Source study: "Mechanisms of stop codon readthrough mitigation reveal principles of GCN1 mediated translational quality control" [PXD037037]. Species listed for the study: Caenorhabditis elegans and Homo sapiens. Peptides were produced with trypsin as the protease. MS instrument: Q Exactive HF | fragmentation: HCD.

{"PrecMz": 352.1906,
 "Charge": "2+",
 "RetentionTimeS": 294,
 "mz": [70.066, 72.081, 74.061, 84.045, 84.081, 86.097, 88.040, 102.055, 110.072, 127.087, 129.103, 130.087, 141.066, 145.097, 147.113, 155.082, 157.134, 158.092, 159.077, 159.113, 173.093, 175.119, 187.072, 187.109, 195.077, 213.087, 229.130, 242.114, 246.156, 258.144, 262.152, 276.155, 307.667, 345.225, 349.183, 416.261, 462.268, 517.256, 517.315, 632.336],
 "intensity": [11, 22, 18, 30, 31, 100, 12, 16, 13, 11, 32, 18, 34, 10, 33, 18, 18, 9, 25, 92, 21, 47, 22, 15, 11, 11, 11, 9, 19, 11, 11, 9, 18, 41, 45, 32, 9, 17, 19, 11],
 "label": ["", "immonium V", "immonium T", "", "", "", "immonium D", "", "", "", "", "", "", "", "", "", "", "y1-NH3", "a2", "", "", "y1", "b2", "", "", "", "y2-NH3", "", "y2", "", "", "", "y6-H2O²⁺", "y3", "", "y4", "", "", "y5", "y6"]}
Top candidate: ADTAVAR (very strong, 99%)
Mods: none
Chemical formula: C28H50N10O11
Theoretical neutral mass: 702.3661 Da
Backbone bonds with an ion: 6 of 6
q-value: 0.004
From protein: Large ribosomal subunit protein eL33 (rpl-35A, P49180)
Residues: 2-8
Species: Caenorhabditis elegans
Order not shown by the fragments: none